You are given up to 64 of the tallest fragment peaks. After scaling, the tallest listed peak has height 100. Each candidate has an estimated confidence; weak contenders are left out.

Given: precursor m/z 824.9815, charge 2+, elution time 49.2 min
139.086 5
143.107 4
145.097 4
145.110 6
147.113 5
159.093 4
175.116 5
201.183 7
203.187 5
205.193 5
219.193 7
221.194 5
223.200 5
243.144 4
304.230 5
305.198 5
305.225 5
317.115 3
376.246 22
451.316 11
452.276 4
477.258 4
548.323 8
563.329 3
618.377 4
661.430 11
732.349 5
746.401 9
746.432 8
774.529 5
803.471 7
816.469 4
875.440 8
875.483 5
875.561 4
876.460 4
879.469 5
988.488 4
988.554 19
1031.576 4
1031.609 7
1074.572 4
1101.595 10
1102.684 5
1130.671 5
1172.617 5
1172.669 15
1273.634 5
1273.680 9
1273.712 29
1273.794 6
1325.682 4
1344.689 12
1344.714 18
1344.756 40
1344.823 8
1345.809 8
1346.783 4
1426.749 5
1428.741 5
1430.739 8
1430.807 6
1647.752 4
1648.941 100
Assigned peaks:
175.116  y1
376.246  b1
661.430  b4
746.401  y7
816.469  precursor-17(2+)
988.554  y9
1031.609  b7
1102.684  a8
1130.671  b8
1172.669  y11
1273.712  y12
Putative peptide: [iTRAQ8plex]-ATALLEQVASSVR
P(correct): 0.99
Share of listed intensity explained: 23%; Backbone bonds with an ion: 7 of 12; Species: Felis catus

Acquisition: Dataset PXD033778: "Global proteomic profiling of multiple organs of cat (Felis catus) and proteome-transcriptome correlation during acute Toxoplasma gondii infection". Taxonomy: Felis catus. Sample conditions: time: 7 days post-infection. Proteins were subjected to digestion with trypsin. MS instrument: TripleTOF 5600.